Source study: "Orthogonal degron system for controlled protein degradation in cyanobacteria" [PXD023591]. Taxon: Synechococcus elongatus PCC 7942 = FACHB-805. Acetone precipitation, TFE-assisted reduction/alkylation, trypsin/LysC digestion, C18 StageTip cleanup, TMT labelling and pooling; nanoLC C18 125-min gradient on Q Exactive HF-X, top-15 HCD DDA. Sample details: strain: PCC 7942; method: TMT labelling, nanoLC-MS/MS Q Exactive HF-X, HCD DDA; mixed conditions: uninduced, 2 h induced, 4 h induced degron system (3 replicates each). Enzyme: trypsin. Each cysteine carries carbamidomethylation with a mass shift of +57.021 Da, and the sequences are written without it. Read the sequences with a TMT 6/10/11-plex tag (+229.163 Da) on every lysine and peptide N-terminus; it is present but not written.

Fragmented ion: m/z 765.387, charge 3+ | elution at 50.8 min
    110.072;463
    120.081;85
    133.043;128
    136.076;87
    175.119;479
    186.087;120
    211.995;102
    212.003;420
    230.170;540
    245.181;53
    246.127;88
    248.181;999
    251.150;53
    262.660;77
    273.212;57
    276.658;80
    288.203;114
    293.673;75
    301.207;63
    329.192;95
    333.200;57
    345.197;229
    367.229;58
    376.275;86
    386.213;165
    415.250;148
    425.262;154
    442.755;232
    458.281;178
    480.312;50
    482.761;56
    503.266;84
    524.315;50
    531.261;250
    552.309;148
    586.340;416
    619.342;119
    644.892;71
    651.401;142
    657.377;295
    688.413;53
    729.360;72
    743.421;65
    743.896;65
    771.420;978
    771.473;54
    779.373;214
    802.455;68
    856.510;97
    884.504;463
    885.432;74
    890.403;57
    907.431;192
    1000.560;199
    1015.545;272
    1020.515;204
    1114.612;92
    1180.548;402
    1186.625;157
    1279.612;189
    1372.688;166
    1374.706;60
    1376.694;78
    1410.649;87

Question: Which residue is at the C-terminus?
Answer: That is arginine (R).

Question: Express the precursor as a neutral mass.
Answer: 2293.139 Da [(m/z − 1.00728) × 3].

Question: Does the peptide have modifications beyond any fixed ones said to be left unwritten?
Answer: Modifications to report: none.

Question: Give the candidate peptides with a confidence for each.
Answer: DLQANLMVCLQCGHHLR
Reliability: almost certain

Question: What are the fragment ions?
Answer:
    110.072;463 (immonium H)
    120.081;85 (unknown)
    133.043;128 (immonium C(cam))
    136.076;87 (unknown)
    175.119;479 (y1)
    186.087;120 (AN internal)
    211.995;102 (unknown)
    212.003;420 (unknown)
    230.170;540 (tag ion)
    245.181;53 (unknown)
    246.127;88 (unknown)
    248.181;999 (unknown)
    251.150;53 (HL internal)
    262.660;77 (unknown)
    273.212;57 (unknown)
    276.658;80 (unknown)
    288.203;114 (y2)
    293.673;75 (unknown)
    301.207;63 (unknown)
    329.192;95 (unknown)
    333.200;57 (unknown)
    345.197;229 (b1)
    367.229;58 (unknown)
    376.275;86 (unknown)
    386.213;165 (unknown)
    415.250;148 (unknown)
    425.262;154 (y3)
    442.755;232 (unknown)
    458.281;178 (b2)
    480.312;50 (unknown)
    482.761;56 (unknown)
    503.266;84 (unknown)
    524.315;50 (unknown)
    531.261;250 (unknown)
    552.309;148 (unknown)
    586.340;416 (b3)
    619.342;119 (y5)
    644.892;71 (unknown)
    651.401;142 (unknown)
    657.377;295 (b4)
    688.413;53 (unknown)
    729.360;72 (unknown)
    743.421;65 (a5)
    743.896;65 (unknown)
    771.420;978 (b5)
    771.473;54 (unknown)
    779.373;214 (y6)
    802.455;68 (unknown)
    856.510;97 (a6)
    884.504;463 (b6)
    885.432;74 (unknown)
    890.403;57 (y7-NH3)
    907.431;192 (y7)
    1000.560;199 (unknown)
    1015.545;272 (b7)
    1020.515;204 (y8)
    1114.612;92 (b8)
    1180.548;402 (y9)
    1186.625;157 (unknown)
    1279.612;189 (y10)
    1372.688;166 (unknown)
    1374.706;60 (unknown)
    1376.694;78 (unknown)
    1410.649;87 (y11)
Looks chimeric with: DGEPTPAAIGFAR, charge 2, m/z 765.91; its peaks: b3 (531.261), b5 (729.360), y8 (802.455), y10 (1000.560), y12 (1186.625)